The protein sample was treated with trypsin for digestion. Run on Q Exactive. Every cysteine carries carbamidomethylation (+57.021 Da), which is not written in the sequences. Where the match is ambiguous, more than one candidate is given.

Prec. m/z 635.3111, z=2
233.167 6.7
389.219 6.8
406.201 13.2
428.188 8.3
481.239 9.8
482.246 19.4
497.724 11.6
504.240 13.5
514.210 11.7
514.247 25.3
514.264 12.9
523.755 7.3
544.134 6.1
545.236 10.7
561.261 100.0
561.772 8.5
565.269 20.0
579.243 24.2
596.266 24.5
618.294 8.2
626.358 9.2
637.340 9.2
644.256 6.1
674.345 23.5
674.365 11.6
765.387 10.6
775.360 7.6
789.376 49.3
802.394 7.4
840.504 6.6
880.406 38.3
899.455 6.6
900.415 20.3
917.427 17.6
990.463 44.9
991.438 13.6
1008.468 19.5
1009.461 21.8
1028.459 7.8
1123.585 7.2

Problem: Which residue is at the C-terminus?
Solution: That is arginine (R).

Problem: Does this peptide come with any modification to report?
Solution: Yes, list cyclisation to pyroglutamate on the N-terminus.

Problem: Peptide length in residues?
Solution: It has 11 residues.

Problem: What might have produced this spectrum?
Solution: (pyro)-QLQQDLGDDVR
Match confidence: secure, 99%
Also possible: none in contention

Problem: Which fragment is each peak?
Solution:
mz,ion
504.240,y4
561.261,y5 +G
674.345,y6 +L
789.376,y7 +D
917.427,y8 +Q
481.239,b4
596.266,b5 +D
1028.459,y9-NH3
514.247,y9-H2O(2+)
579.243,b5-NH3

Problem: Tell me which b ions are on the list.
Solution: b4 and b5.

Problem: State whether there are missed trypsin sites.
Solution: The peptide contains none.

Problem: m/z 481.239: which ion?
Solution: mz=481.239; ion=b4; description=the first 4 residues (QLQQ), charge 1+

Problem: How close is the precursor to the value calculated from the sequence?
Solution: The error is +6.3 ppm relative to the theoretical m/z of 635.3071.